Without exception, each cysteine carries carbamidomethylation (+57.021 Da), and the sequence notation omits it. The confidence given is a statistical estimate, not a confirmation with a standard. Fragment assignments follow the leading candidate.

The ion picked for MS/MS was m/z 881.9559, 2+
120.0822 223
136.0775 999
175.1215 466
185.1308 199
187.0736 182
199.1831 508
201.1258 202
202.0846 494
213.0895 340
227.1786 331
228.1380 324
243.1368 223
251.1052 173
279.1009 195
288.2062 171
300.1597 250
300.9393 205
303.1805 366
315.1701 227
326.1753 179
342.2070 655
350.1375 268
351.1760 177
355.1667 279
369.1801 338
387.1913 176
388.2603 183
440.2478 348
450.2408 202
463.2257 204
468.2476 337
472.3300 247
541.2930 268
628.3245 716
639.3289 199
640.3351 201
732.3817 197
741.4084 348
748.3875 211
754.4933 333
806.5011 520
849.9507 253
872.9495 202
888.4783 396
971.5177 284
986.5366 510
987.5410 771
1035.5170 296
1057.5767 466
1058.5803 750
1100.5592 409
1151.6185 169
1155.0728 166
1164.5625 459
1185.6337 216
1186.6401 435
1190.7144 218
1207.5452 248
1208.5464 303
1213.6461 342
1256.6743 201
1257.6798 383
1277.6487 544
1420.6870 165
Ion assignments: 120.0822: immonium F, 175.1215: y1, 187.0736: b2, 300.1597: b3, 303.1805: y3, 342.2070: internal VLE, 369.1801: b4-H2O, 387.1913: b4, 440.2478: y4, 468.2476: b5-H2O, 541.2930: y5, 628.3245: y6, 639.3289: y11²⁺, 732.3817: y13²⁺, 741.4084: y7, 849.9507: p-CH4SO²⁺, 872.9495: p-H2O²⁺, 888.4783: y8, 971.5177: y9-CH4SO, 1035.5170: y9, 1100.5592: y10-CH4SO, 1164.5625: y10, 1213.6461: y11-CH4SO, 1277.6487: y11
Candidate sequences:
1. EGLSVLEM(ox)FISTHGAR (99%)
Modified residues: oxidation on M8
Molecular formula: C76H123N21O25S
Error: +14.3 ppm
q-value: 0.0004
Source protein: DNA-directed RNA polymerase subunit beta' (rpoC, A0AAW9JXY1)
Organism: Carnobacterium maltaromaticum
Order not shown by the fragments: E1-G2, G14-A15
Further peaks fit a co-eluting peptide: RSNYQVTNDEPDILEIGPLVIQK (3+), giving 388.2603: y3, 748.3875: b6, 754.4933: y7, 1207.5452: b10

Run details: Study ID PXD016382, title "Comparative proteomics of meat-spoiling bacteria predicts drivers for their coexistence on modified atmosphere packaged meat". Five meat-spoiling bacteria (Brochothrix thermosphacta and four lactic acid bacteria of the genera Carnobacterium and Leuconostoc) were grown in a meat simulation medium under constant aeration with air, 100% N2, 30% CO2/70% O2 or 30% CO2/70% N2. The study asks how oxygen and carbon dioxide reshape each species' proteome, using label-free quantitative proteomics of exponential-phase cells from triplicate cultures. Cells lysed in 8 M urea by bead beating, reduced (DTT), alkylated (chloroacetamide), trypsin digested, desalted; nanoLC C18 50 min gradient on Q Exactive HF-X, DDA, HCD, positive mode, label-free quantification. Sample conditions: material: bacterial cells; medium: meat simulation medium; time: exponential growth phase. The proteins underwent trypsin digestion. MS instrument: Q Exactive HF-X | fragmentation: HCD.